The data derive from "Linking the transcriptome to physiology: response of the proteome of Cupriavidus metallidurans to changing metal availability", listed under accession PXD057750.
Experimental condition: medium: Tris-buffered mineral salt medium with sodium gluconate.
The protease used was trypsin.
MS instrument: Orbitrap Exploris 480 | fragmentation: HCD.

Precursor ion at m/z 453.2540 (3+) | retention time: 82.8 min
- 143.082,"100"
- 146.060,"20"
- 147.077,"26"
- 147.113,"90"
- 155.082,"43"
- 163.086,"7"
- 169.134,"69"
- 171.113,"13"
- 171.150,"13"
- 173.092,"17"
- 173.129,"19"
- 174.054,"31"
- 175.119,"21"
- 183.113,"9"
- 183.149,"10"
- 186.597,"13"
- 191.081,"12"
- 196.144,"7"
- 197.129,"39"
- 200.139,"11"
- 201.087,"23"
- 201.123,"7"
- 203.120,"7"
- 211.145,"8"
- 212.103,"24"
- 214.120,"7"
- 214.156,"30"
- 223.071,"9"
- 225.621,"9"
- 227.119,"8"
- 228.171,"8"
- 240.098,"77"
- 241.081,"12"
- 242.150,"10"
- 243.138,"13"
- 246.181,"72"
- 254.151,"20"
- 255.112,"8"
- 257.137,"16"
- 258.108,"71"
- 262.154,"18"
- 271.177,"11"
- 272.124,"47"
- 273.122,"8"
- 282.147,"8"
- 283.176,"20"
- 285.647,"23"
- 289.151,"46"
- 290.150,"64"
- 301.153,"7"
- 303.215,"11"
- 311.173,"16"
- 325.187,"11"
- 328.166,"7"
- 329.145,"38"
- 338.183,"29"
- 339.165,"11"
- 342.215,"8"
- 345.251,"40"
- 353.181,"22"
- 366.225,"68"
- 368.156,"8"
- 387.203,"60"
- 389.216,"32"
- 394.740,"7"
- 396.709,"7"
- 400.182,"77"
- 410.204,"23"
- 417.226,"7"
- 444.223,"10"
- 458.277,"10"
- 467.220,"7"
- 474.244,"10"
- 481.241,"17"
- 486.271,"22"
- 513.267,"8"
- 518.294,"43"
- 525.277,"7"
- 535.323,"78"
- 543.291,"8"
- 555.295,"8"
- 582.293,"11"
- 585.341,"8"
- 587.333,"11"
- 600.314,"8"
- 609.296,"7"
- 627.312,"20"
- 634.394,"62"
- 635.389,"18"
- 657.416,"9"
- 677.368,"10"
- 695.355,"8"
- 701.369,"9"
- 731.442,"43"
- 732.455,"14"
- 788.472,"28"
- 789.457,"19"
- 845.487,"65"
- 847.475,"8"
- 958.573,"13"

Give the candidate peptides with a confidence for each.
AAEQLGGPVW(+3.99)VVK
Reliability: strong, 90%

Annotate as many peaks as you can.
143.08 → b(2)+
147.11 → y(1)+
535.32 → y(4)+
400.18 → b(4)+
246.18 → y(2)+
366.23 → y(6)++
845.49 → y(8)+
634.39 → y(5)+
387.20 → int. PVW(+3.99)
272.12 → b(3)+
731.44 → y(6)+
518.29 → y(4)-NH3+
345.25 → y(3)+
329.15 → int. AEQ
389.22 → int. VW(+3.99)V
788.47 → y(7)+
212.10 → int. GGP
486.27 → int. PVW(+3.99)V
627.31 → b(7)+
254.15 → int. GPV
173.13 → y(3)++
311.17 → int. GGPV
958.57 → y(9)+
325.19 → int. LGGP
444.22 → int. GPVW(+3.99)
585.34 → int. PVW(+3.99)VV
228.17 → y(2)-H2O+
513.27 → b(5)+
394.74 → y(7)++
609.30 → b(7)-H2O+

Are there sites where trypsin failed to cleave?
Zero.

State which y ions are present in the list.
y1, y2, y3, y4, y5, y6, y7, y8 and y9.

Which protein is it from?
Succinate--CoA ligase [ADP-forming] subunit beta (sucC, Q1LR71), residues 34 to 46.

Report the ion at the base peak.
m/z 143.082 corresponds to b(2)+, i.e. the first 2 residues (AA), charge 1+.